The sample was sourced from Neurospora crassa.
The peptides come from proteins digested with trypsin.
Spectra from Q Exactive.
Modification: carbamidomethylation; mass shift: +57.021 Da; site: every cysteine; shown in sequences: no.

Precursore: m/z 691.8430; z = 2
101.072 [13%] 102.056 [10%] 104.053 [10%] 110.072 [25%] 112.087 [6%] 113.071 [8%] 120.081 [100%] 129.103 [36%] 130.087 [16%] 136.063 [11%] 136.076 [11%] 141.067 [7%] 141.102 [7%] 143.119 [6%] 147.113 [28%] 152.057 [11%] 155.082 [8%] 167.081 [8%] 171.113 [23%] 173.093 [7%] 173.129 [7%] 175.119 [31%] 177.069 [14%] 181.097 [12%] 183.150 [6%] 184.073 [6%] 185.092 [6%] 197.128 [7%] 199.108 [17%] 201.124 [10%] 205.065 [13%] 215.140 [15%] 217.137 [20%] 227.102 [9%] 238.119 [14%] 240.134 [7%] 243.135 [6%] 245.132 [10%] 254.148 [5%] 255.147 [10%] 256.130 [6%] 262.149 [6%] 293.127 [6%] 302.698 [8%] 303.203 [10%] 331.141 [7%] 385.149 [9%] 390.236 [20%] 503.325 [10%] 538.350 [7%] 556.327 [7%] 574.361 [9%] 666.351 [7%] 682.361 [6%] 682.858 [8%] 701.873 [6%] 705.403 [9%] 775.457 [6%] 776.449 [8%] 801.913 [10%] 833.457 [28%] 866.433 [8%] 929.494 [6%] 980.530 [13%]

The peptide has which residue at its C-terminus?
Lysine, written K.

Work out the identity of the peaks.
104.053 [M immonium]; 120.081 [F immonium]; 129.103 [y1-H2O+]; 130.087 [y1-NH3+]; 141.067 [b2-CH4SO+]; 147.113 [y1+]; 177.069 [a2+]; 205.065 [b2+]; 238.119 [b3-CH4SO+]; 256.130 [internal GPT]; 303.203 [y3+]; 385.149 [b4-H2O+]; 390.236 [y4+]; 503.325 [y5+]; 574.361 [y6+]; 705.403 [y7+]; 776.449 [y8+]; 833.457 [y9+]; 980.530 [y10+]

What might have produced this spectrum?
M(+15.99)GPTFGAMALSGVK (0.99)

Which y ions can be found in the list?
y1, y3, y4, y5, y6, y7, y8, y9 and y10.